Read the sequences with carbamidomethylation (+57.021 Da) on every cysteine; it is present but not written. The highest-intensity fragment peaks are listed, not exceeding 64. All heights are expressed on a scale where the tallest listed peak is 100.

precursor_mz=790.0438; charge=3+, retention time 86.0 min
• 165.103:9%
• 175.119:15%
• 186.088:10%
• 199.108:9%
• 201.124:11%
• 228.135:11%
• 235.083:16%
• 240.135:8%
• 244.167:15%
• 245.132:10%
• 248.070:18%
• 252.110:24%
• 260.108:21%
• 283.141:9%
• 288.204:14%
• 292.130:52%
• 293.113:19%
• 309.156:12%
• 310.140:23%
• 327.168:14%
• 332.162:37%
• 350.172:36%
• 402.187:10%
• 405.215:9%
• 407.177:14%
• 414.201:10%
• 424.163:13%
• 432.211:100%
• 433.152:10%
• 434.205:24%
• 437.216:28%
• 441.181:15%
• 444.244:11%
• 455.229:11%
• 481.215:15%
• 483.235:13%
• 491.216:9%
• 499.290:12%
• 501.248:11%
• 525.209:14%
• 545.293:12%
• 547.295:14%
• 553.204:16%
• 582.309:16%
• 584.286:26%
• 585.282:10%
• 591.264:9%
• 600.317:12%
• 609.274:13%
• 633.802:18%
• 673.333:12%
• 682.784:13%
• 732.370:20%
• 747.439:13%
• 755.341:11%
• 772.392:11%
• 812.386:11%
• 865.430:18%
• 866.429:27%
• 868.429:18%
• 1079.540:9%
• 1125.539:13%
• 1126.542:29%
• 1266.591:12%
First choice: SCNATVLLENPQGDHPMTLDR (90%)
Elemental formula: C97H158N30O35S2; Monoisotopic mass: 2367.0947 Da; Error: +6.3 ppm; Backbone bonds with an ion: 8 of 20; Source protein: Isoleucine--tRNA ligase, cytoplasmic (NEMVEDRAFT_v1g168885, A7SCA3); Protein positions: 1095-1115; Protein's organism: Nematostella vectensis; Measured neutral mass: 2367.110 Da
Fragment assignments:
ion	m/z
y1+	175.119
b2+	248.070
y5-H2O++	309.156
b4+	433.152
y10++	585.282
y11++	633.802
y6+	732.370
y13++	755.341
y15++	868.429
y11+	1266.591

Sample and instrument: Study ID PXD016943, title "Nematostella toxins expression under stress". Sample from Nematostella vectensis. The peptides result from digestion with trypsin. Spectra from Q Exactive, fragmentation method HCD.